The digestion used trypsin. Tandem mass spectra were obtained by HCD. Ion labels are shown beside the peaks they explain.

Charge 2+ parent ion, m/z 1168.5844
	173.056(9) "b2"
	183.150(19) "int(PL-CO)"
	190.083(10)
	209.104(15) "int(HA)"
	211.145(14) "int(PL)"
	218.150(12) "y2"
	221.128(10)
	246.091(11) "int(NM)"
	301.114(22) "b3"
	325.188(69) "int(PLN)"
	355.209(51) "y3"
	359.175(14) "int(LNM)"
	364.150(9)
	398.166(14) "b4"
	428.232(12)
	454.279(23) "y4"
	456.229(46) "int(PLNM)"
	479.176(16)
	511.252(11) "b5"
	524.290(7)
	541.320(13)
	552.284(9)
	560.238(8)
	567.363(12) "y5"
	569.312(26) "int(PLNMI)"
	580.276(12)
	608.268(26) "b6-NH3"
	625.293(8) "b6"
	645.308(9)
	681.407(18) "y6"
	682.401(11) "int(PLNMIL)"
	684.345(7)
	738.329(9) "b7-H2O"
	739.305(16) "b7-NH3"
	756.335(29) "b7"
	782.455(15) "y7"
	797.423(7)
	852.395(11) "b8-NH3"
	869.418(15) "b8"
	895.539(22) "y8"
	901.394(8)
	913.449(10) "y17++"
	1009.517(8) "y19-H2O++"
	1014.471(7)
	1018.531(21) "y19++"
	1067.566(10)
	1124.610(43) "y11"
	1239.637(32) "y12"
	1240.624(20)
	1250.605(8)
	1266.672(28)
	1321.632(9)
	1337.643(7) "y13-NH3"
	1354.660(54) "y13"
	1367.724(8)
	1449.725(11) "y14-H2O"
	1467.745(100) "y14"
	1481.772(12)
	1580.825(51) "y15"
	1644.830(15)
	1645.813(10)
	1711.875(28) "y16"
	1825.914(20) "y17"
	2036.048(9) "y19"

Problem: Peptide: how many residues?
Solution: Its length is 22 residues.

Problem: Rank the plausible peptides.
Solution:
- DGQPLNMILDDGGDLTNLVHAK (prob. 99%)
Likely also present: TFDDVLYNTPLTTC[Carbamidomethyl]YSLIAK, 2+, precursor 1168.08. Ions: 364.150: b3, 479.176: b4, 1266.672: y11, 1367.724: y12, 1481.772: y13, 1644.830: y14